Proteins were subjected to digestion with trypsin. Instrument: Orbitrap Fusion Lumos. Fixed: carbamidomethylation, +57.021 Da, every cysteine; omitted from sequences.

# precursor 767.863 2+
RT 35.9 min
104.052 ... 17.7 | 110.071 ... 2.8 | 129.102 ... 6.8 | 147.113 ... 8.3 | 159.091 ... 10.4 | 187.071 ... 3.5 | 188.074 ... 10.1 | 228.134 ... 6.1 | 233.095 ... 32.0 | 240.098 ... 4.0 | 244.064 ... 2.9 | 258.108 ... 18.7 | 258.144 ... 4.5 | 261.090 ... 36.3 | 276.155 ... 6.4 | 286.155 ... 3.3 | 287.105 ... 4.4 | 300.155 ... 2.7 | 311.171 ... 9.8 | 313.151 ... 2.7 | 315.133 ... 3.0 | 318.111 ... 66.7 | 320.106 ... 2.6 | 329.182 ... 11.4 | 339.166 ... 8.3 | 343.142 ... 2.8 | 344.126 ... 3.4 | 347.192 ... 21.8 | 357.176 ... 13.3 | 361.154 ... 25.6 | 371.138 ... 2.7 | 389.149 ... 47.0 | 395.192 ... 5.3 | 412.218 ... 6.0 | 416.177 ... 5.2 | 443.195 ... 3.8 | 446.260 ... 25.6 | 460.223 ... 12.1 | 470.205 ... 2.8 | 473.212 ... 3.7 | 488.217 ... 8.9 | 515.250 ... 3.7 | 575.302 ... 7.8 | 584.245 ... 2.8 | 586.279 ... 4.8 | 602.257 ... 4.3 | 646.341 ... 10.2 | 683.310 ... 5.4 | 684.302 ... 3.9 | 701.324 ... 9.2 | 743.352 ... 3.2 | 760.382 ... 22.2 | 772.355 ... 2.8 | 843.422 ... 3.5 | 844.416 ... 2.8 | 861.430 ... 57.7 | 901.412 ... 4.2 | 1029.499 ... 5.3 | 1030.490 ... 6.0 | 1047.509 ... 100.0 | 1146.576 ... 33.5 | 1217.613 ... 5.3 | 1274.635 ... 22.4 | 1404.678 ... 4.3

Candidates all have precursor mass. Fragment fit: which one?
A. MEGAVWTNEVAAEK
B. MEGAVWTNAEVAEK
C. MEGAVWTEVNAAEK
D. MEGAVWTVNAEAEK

MEGAVWTNAEVAEK, candidate B. Counting the matched b and y ions gives 14 for A, 16 for B, 13 for C and 13 for D.

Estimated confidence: 99%
Annotation: 104.05 is immonium M; 129.10 is y1-H2O+; 147.11 is y1+; 159.09 is immonium W; 187.07 is int. EG; 228.13 is int. GAV; 233.10 is a2+; 240.10 is int. EGA-H2O; 258.11 is int. EGA; 258.14 is y2-H2O+; 261.09 is b2+; 276.16 is y2+; 286.16 is int. VW; 300.16 is int. AEV; 318.11 is b3+; 329.18 is y3-H2O+; 347.19 is y3+; 357.18 is int. EGAV; 361.15 is a4+; 371.14 is b4-H2O+; 389.15 is b4+; 416.18 is int. TNAE; 446.26 is y4+; 460.22 is a5+; 470.21 is b5-H2O+; 473.21 is int. WTNA; 488.22 is b5+; 515.25 is y9-H2O++; 575.30 is y5+; 646.34 is y6+; 743.35 is y7-NH3+; 760.38 is y7+; 843.42 is y8-H2O+; 861.43 is y8+; 1029.50 is y9-H2O+; 1030.49 is y9-NH3+; 1047.51 is y9+; 1146.58 is y10+; 1217.61 is y11+; 1274.64 is y12+